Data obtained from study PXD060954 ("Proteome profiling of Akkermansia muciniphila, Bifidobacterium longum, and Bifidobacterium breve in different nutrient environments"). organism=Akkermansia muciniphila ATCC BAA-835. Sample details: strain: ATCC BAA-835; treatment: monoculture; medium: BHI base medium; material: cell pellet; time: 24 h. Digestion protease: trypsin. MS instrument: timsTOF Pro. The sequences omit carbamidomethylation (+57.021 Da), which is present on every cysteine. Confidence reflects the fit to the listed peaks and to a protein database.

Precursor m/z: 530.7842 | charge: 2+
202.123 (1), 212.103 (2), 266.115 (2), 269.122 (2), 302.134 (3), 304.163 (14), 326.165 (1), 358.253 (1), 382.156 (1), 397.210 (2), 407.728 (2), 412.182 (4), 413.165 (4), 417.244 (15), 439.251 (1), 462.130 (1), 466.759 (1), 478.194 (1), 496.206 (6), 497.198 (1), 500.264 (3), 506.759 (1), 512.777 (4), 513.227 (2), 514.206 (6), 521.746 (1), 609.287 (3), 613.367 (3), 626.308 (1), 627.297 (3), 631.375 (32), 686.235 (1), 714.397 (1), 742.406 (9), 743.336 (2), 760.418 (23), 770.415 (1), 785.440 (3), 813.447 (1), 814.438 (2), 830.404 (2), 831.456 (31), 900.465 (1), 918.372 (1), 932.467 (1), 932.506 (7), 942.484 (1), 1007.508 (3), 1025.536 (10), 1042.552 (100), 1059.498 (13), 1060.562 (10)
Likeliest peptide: QTAETLLER
ID confidence: almost certain, 99%
Chemical formula: C44H77N13O17
Monoisotopic mass: 1059.5560 Da
Precursor mass error: -2.1 ppm
Bonds covered: 6 of 8
Protein: PpiC-type peptidyl-prolyl cis-trans isomerase (Amuc_0167, B2ULW7)
Residues: 230-238
Neutral mass: 1059.554 Da
Order taken from the database: T5-L6, E8-R9
Peak identities:
b2-18: 212.103
internal TAE: 302.134
y2: 304.163
b4-18: 412.182
b4-17: 413.165
y3: 417.244
y8(2+): 466.759
b5-18: 513.227
b5-17: 514.206
y5-18: 613.367
b6-18: 626.308
b6-17: 627.297
y5: 631.375
y6-18: 742.406
y6: 760.418
y7-18: 813.447
y7-17: 814.438
y7: 831.456
y8: 932.506
p: 1060.562